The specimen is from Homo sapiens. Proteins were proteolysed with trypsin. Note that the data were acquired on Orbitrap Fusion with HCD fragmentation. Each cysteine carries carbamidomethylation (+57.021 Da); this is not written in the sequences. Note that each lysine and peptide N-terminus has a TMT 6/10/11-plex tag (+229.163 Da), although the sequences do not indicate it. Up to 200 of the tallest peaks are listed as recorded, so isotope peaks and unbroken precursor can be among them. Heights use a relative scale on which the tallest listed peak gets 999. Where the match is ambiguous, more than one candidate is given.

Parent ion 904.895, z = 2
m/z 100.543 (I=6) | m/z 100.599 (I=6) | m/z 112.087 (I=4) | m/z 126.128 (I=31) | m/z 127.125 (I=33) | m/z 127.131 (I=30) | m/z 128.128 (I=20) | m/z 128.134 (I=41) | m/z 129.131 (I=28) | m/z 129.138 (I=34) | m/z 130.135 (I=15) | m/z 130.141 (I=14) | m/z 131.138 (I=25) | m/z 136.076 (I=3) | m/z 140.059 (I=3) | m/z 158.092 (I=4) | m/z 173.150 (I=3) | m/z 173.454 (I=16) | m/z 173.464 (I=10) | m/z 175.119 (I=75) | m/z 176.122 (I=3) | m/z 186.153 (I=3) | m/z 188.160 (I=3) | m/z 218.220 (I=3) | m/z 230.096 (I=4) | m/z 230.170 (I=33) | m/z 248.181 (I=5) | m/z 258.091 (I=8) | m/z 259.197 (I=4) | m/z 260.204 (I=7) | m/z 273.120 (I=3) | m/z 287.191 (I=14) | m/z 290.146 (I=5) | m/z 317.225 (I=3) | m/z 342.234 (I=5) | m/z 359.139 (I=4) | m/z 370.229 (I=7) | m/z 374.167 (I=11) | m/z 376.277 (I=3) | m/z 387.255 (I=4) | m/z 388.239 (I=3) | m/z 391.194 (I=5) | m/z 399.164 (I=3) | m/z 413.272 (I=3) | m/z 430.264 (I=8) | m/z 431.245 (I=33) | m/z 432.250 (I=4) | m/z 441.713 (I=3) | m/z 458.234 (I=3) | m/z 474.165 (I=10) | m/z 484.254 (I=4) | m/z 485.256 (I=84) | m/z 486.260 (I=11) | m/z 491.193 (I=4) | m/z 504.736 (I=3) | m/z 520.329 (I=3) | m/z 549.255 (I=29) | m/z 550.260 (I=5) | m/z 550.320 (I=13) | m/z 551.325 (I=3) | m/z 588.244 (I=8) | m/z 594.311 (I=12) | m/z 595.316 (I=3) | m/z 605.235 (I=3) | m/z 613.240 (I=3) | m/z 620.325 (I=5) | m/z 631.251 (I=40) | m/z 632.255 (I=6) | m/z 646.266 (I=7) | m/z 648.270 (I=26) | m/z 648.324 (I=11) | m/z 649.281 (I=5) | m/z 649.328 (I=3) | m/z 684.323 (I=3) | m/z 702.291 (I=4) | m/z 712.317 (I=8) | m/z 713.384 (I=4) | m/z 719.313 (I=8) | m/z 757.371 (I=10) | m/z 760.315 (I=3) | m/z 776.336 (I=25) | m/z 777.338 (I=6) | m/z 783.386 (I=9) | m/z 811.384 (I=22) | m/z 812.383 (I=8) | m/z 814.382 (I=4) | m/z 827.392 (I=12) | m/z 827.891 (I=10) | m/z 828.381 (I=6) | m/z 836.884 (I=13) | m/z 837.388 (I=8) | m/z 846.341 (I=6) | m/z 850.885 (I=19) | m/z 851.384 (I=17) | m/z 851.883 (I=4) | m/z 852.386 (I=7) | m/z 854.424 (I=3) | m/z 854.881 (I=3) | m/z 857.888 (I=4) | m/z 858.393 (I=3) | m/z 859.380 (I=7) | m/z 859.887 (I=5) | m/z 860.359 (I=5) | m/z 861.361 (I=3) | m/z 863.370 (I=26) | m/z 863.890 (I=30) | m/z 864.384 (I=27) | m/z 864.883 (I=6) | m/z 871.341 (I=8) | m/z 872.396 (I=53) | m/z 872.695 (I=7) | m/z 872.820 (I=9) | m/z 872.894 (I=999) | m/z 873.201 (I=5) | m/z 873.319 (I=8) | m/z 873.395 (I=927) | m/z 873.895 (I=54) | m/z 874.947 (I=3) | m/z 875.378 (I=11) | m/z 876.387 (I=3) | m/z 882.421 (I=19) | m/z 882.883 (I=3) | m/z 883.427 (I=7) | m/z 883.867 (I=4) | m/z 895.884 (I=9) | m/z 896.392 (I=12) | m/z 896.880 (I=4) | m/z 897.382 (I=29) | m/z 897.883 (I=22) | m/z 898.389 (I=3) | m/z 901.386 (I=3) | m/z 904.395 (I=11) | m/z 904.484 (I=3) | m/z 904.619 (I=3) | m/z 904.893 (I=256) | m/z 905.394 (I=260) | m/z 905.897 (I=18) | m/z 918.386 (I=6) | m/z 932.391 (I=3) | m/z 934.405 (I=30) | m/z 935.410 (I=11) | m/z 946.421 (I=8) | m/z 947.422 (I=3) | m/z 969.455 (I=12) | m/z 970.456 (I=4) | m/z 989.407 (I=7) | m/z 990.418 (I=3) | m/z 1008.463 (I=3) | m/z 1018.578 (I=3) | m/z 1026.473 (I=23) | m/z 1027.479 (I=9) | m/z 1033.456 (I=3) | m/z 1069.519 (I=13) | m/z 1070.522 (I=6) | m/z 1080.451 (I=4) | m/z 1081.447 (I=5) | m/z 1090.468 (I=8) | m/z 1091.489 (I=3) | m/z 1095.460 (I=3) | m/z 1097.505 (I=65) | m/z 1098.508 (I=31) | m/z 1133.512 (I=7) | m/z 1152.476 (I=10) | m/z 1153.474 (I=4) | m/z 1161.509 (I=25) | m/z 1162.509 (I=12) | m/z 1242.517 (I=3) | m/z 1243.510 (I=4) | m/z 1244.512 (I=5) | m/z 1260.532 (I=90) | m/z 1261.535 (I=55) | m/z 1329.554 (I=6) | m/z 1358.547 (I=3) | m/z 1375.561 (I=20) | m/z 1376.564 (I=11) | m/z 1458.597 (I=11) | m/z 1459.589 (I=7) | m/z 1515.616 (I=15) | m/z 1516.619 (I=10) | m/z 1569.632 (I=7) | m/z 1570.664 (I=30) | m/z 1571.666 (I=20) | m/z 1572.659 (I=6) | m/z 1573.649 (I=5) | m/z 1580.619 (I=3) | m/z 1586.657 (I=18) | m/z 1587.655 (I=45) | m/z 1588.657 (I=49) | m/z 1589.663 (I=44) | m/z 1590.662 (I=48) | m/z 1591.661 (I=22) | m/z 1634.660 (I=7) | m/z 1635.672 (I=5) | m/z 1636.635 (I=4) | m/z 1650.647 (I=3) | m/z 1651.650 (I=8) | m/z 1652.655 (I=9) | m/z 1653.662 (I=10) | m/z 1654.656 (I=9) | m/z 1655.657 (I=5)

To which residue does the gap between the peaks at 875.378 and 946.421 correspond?
A residue mass of 71.037, that of alanine (A), matches the observed gap of 71.043.

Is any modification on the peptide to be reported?
Yes, the peptide has oxidation on M2.

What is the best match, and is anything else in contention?
  GM(ox)DYYASGAPCTDR	99%

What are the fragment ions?
112.087 imm R-NH3; 126.128 reporter ion; 127.125 reporter ion; 127.131 reporter ion; 128.128 reporter ion; 128.134 reporter ion; 129.131 reporter ion; 129.138 reporter ion; 130.135 reporter ion; 130.141 reporter ion; 131.138 reporter ion; 136.076 imm Y; 158.092 y1-NH3; 175.119 y1; 176.122 y1 iso1; 230.170 cleaved tag; 259.197 a1; 273.120 y2-NH3; 287.191 b1; 290.146 y2; 359.139 PCT internal; 370.229 b2-CH4SO; 374.167 y3-NH3; 391.194 y3; 474.165 PCTD internal; 485.256 b3-CH4SO; 486.260 b3-CH4SO iso1; 549.255 b3; 550.260 b3 iso1; 631.251 y5-NH3; 632.255 y5-NH3 iso1; 648.324 b4-CH4SO; 649.328 b4-CH4SO iso1; 684.323 a4; 702.291 y6-NH3; 712.317 b4; 719.313 y6; 776.336 y7; 777.338 y7 iso1; 811.384 b5-CH4SO; 812.383 b5-CH4SO iso1; 846.341 y8-NH3; 863.370 y8; 872.894 precursor-CH4SO 2+; 873.395 precursor-CH4SO 2+ iso1; 873.895 precursor-CH4SO 2+ iso2; 875.378 b5; 876.387 b5 iso1; 882.421 b6-CH4SO; 883.427 b6-CH4SO iso1; 895.884 precursor-H2O 2+; 896.392 precursor-H2O 2+ iso1; 904.893 precursor 2+; 905.394 precursor 2+ iso1; 905.897 precursor 2+ iso2; 934.405 y9; 935.410 y9 iso1; 946.421 b6; 947.422 b6 iso1; 969.455 b7-CH4SO; 970.456 b7-CH4SO iso1; 1026.473 b8-CH4SO; 1027.479 b8-CH4SO iso1; 1033.456 b7; 1080.451 y10-NH3; 1081.447 y10-NH3 iso1; 1090.468 b8; 1097.505 b9-CH4SO; 1098.508 b9-CH4SO iso1; 1133.512 a9; 1161.509 b9; 1162.509 b9 iso1; 1242.517 y11-H2O; 1243.510 y11-NH3; 1244.512 y11-NH3 iso1; 1260.532 y11; 1261.535 y11 iso1; 1375.561 y12; 1376.564 y12 iso1; 1458.597 y13-CH4SO; 1459.589 y13-CH4SO iso1; 1570.664 b13-CH4SO; 1571.666 b13-CH4SO iso1; 1572.659 b13-CH4SO iso2; 1573.649 b13-CH4SO iso3; 1634.660 b13; 1635.672 b13 iso1

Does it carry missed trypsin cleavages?
Zero missed sites.

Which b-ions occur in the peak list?
b1, b3, b4, b5, b6, b7, b8, b9 and b13.

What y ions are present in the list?
y1, y2, y3, y6, y7, y8, y9, y11 and y12.

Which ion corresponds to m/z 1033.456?
m/z 1033.456 corresponds to b7, i.e. the first 7 residues (GMDYYAS), charge 1+.